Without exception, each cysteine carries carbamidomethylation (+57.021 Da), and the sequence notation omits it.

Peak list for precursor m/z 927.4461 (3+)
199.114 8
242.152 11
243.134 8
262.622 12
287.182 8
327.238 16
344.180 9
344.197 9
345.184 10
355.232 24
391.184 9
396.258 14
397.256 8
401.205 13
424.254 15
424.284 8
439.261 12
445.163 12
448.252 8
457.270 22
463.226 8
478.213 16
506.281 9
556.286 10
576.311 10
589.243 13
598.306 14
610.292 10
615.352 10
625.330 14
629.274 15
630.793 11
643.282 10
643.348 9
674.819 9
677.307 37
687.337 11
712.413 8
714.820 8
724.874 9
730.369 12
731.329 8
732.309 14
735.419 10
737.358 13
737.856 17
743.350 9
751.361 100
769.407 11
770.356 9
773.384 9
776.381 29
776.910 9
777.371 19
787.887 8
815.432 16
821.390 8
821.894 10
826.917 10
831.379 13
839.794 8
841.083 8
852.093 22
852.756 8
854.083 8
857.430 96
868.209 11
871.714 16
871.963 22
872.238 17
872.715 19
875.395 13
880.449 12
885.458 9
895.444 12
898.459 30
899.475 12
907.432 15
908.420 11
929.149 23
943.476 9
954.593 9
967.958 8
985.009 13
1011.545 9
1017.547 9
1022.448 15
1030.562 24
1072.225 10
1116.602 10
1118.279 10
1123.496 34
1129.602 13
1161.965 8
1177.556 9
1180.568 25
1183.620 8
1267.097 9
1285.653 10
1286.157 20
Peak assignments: y6 677.307 | y10 1123.496 | b8-H2O 898.459 | y7 776.381 | b4 457.270 | y4 478.213 | y8 907.432 | y9 1022.448 | b5-H2O 625.330 | internal ALTD 401.205 | y5-NH3 589.243 | b4-H2O 439.261 | b6 730.369 | a5 615.352 | b10 1116.602 | b3 344.180 | b5 643.348 | y3 391.184 | b9-H2O 1011.545
Top hit: TLELWSSVLSNNEALTDMVAQSEDK
Confidence: 0.99
Mods: none; Molecular formula: C118H190N30O45S; Mass error: -2.1 ppm; Intensity explained: 22%; Cleavages seen: 12 of 24; Order not shown by the fragments: T1-E3, S7-S10, N11-L15, A20-Q21, E23-K25

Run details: The specimen is from Flavobacterium sp. F52. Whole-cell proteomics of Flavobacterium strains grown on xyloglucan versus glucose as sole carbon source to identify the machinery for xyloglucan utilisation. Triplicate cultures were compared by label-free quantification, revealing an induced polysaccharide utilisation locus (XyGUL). The sample: strain: DSM2064 (UW101); material: whole cells; medium: minimal A medium with glucose. Protease for the digest: trypsin. Which instrument? Orbitrap Fusion.